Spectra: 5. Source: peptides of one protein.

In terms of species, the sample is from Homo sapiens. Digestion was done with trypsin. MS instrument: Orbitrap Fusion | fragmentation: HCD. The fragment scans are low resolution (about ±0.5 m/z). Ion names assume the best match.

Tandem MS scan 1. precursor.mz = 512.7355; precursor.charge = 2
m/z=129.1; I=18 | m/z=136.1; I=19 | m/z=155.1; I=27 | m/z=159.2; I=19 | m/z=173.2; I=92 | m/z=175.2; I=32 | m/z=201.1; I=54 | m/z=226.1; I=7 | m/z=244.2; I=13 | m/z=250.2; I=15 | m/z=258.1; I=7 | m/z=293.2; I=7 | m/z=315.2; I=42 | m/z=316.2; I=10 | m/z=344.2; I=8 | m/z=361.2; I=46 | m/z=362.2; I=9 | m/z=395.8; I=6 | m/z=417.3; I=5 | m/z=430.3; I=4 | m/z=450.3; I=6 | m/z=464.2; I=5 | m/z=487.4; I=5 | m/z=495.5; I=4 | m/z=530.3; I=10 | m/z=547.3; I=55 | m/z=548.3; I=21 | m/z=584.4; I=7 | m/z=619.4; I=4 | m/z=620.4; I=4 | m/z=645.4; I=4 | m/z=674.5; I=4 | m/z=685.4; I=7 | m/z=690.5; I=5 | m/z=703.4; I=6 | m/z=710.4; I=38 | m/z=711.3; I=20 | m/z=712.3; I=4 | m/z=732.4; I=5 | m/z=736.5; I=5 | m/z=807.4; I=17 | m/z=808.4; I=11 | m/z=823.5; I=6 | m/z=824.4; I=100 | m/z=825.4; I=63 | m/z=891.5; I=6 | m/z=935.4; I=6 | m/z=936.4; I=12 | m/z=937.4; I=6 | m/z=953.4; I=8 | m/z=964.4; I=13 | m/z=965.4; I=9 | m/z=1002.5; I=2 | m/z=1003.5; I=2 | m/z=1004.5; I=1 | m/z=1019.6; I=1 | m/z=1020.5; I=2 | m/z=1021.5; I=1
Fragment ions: 175.2 is y1 +R; 361.2 is y2 +W; 547.3 is y3 +W; 710.4 is y4 +Y; 824.4 is y5 +N; 953.4 is y6 +E; 201.1 is b2 +AE; 315.2 is b3 +N; 344.2 is y2-NH3; 530.3 is y3-NH3; 807.4 is y5-NH3; 935.4 is y6-H2O; 936.4 is y6-NH3; 173.2 is a2; 450.3 is a4; 136.1 is imm Y; 159.2 is imm W; 362.2 is y2 iso1; 548.3 is y3 iso1; 711.3 is y4 iso1; 808.4 is y5-NH3 iso1; 825.4 is y5 iso1; 937.4 is y6-NH3 iso1
Peptide candidates: {"AENYWWR": "confident, 99%"}

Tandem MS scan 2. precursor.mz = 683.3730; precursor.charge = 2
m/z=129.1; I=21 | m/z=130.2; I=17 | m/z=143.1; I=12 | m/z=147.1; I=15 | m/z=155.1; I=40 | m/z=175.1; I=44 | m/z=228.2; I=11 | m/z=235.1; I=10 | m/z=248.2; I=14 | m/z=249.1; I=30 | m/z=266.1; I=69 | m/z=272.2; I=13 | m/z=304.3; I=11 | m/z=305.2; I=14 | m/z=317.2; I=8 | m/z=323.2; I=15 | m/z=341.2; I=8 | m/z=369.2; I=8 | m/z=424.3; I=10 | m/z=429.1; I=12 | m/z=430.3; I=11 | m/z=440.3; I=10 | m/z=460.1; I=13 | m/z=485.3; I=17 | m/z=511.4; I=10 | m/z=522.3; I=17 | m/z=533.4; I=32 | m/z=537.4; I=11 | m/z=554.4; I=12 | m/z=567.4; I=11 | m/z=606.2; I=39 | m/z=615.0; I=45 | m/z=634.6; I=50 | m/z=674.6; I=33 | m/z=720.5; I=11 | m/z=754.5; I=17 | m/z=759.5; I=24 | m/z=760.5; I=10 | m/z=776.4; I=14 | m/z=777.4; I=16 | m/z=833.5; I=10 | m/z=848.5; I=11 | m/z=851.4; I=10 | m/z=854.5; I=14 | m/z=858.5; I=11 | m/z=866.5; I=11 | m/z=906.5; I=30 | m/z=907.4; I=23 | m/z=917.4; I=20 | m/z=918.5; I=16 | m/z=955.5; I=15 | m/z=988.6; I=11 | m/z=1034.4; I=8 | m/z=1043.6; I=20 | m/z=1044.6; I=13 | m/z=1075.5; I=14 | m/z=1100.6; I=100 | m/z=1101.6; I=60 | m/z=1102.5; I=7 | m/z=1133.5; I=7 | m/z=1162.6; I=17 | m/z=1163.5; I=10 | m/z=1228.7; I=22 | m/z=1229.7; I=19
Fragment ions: 175.1 is y1 +R; 533.4 is y5; 759.5 is y7 +LL; 906.5 is y8 +F; 1043.6 is y9 +H; 522.3 is y9++; 1100.6 is y10 +G; 1228.7 is y11 +Q; 615.0 is y11++; 266.1 is b2 +HQ; 323.2 is b3 +G; 460.1 is b4 +H; 720.5 is b6 +FL; 833.5 is b7 +L; 248.2 is b2-H2O; 249.1 is b2-NH3; 674.6 is prec-H2O++; 760.5 is y7 iso1; 907.4 is y8 iso1; 1044.6 is y9 iso1; 1101.6 is y10 iso1; 1229.7 is y11 iso1
Peptide candidates: {"HQGHFLLGTLSR": "confident, 99%"}

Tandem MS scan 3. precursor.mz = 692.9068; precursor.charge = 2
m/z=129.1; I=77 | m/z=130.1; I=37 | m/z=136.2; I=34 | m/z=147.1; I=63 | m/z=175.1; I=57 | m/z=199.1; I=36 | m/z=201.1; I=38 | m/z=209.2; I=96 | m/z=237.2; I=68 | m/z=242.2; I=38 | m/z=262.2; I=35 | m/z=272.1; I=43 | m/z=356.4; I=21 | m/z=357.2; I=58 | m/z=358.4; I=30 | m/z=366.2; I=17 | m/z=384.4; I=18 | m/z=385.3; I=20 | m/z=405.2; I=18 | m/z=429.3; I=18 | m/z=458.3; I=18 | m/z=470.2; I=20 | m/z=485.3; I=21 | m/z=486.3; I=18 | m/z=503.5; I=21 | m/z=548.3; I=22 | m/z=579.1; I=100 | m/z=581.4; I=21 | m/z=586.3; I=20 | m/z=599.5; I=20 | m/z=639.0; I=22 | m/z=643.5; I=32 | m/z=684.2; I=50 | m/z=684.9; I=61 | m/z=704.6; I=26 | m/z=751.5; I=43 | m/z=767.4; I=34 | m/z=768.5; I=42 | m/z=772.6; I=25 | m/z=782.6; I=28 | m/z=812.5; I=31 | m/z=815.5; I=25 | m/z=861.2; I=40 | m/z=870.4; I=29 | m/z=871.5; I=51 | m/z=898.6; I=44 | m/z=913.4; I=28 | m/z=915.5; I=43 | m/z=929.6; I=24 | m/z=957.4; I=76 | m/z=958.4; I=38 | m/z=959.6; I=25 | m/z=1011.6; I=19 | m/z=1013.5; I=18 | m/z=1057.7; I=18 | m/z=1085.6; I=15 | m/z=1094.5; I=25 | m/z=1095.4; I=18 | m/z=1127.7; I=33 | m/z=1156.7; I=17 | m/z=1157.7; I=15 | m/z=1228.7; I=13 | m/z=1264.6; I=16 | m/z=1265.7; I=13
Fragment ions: 175.1 is y1 +R; 272.1 is y2 +P; 356.4 is y6++; 768.5 is y7 +G; 915.5 is y8 +F; 458.3 is y8++; 1156.7 is y10 +QL; 579.1 is y10++; 643.5 is y11++ +E; 357.2 is b3 +VEQ; 470.2 is b4 +L; 957.4 is b9; 581.4 is y5-NH3; 1011.6 is y9-NH3; 201.1 is a2; 929.6 is a9; 1085.6 is a10; 684.2 is prec-H2O++; 958.4 is b9 iso1; 1157.7 is y10 iso1
Peptide candidates: {"VEQLFGLGLRPR": "confident, 99%"}

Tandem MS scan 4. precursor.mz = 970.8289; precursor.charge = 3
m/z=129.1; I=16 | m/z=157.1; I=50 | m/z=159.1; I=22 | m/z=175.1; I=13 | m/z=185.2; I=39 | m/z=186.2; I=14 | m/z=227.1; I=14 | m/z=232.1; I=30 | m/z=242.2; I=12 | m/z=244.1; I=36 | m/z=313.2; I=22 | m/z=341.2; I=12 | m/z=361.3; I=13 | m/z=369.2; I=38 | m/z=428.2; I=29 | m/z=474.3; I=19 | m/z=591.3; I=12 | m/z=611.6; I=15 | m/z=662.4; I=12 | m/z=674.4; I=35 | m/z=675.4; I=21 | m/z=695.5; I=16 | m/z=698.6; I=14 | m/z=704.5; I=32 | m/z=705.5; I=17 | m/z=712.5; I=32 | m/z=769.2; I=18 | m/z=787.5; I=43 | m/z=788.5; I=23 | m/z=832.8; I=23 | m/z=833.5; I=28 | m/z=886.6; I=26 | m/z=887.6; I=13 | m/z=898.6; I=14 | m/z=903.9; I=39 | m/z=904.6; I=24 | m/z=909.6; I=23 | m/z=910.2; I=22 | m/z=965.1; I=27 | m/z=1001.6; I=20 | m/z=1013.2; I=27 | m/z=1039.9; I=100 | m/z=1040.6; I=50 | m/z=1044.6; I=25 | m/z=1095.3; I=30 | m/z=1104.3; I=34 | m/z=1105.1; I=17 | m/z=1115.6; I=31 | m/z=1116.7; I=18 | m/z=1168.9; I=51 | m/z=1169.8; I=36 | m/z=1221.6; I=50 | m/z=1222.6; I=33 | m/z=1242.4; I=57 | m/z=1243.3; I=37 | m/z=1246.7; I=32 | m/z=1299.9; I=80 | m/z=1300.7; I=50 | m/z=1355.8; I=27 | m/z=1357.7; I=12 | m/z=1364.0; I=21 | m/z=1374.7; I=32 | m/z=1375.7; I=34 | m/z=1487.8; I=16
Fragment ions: 175.1 is y1 +R; 232.1 is y2 +G; 361.3 is y3 +E; 474.3 is y4 +I; 674.4 is y6 +TV; 787.5 is y7 +I; 886.6 is y8 +V; 1001.6 is y9 +D; 1115.6 is y10 +N; 1246.7 is y11 +M; 1374.7 is y12 +Q; 1487.8 is y13 +I; 1039.9 is y18++; 1104.3 is y19++ +E; 1168.9 is y20++ +E; 1242.4 is y21++ +F; 1299.9 is y22++ +D; 1364.0 is y23++ +Q; 909.6 is y23+++; 185.2 is b2 +AL; 313.2 is b3 +Q; 428.2 is b4 +D; 712.5 is b12++; 769.2 is b13++ +I; 832.8 is b14++ +Q; 898.6 is b15++ +M; 1013.2 is b17++ +ND; 1357.7 is y12-NH3; 157.1 is a2 or y1-H2O; 965.1 is prec-H2O+++; 788.5 is y7 iso1; 887.6 is y8 iso1; 1116.7 is y10 iso1; 1375.7 is y12 iso1
Peptide candidates: {"ALQDFEEPDKLHIQMNDVITVIEGR": "confident, 99%"}

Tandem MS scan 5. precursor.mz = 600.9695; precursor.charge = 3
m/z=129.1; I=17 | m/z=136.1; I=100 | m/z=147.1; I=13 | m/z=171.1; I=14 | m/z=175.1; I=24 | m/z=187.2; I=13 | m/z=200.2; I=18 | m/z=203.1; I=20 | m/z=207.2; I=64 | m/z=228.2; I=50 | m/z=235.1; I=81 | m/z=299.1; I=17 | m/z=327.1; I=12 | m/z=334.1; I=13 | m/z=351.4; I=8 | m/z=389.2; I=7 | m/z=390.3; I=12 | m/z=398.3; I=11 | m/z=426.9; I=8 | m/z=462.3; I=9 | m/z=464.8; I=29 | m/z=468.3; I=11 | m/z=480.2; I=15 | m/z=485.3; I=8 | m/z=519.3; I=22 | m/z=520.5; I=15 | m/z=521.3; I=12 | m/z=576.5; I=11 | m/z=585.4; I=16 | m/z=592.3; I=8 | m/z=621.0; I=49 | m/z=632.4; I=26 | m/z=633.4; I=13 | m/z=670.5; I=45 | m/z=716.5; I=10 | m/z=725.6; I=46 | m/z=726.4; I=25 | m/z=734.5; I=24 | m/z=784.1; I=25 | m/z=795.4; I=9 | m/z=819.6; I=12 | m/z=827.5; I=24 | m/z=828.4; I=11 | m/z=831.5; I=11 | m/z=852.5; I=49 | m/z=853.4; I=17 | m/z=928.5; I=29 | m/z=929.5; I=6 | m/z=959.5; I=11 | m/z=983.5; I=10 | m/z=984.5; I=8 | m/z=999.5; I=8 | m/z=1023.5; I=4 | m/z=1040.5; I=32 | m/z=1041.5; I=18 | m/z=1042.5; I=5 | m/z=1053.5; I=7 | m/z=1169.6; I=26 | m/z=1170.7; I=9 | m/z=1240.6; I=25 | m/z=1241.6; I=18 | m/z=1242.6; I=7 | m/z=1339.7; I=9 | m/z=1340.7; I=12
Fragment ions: 175.1 is y1 +R; 390.3 is y3 +SK; 519.3 is y4 +E; 632.4 is y5 +L; 795.4 is y6 +Y; 398.3 is y6++; 852.5 is y7 +G; 426.9 is y7++; 983.5 is y8 +M; 1040.5 is y9 +G; 1240.6 is y11 +AE; 621.0 is y11++; 1339.7 is y12 +V; 670.5 is y12++; 734.5 is y13++ +Q; 784.1 is y14++ +V; 819.6 is y15++ +A; 235.1 is b2 +YA; 334.1 is b3 +V; 462.3 is b4 +Q; 389.2 is y6-H2O++; 1023.5 is y9-NH3; 207.2 is a2; 576.5 is b11-H2O++ or y10-H2O++; 585.4 is y10++ or b11++; 1169.6 is y10 or b11; 136.1 is imm Y; 633.4 is y5 iso1; 853.4 is y7 iso1; 984.5 is y8 iso1; 1041.5 is y9 iso1; 1241.6 is y11 iso1
Peptide candidates: {"YAVQVAEGMGYLESKR": "confident, 99%"}

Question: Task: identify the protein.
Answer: Activated CDC42 kinase 1 (TNK2, Q07912).

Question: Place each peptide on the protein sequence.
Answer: HQGHFLLGTLSR (220-231), YAVQVAEGMGYLESKR (232-247), ALQDFEEPDKLHIQMNDVITVIEGR (395-419), AENYWWR (420-426), VEQLFGLGLRPR (995-1006).

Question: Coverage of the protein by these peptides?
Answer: 7% of the protein: 72 of 1038 residues.